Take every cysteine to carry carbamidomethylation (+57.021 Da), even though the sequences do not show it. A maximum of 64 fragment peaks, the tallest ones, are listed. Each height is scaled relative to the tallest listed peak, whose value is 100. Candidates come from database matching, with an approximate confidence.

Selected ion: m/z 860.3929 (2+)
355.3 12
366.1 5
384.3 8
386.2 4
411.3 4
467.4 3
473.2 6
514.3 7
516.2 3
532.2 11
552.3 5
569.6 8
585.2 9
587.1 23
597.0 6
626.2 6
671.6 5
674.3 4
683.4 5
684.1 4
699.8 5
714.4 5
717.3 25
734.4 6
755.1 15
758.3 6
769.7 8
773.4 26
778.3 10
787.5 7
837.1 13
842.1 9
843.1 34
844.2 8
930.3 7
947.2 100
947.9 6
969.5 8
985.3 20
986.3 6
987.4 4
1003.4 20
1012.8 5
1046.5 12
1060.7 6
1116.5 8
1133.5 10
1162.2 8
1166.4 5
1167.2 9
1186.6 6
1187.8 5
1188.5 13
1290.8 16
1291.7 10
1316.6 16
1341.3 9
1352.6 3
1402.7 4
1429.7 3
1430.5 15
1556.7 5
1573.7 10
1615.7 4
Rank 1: GQGSVSASVTEGQQNE[+14.0157]Q - fairly high, 90%
Modified residues: methylation on E16; Intensity explained: 55%; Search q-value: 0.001; Protein: Protein SEC13 homolog (SEC13, P55735); Location: 306-322; Organism: Homo sapiens; Neutral mass: 1718.771 Da; Order not shown by the fragments: G1-S6, T10-E11
Fragment annotation:
- y3-18, 386.2
- b5-18, 411.3
- y4-18, 514.3
- b6, 516.2
- y4, 532.2
- b7, 587.1
- b8, 674.3
- y6, 717.3
- b9, 773.4
- y8-17, 930.3
- y8, 947.2
- b11-18, 985.3
- b11-18 13C, 986.3
- b11, 1003.4
- y9, 1046.5
- b12, 1060.7
- y10-17, 1116.5
- y10, 1133.5
- y11-18, 1186.6
- b13, 1188.5
- b14, 1316.6
- a15, 1402.7
- b15, 1430.5
- b16-17, 1556.7
- b16, 1573.7

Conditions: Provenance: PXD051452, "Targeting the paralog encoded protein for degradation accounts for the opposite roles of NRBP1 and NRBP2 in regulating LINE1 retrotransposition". Source organism: Homo sapiens. Sample conditions: strain: MCF-7; material: cells; extract: immunoprecipitate, in-gel trypsin digest. Proteolytic enzyme: trypsin. MS2 resolution: low (0.5 m/z tolerance).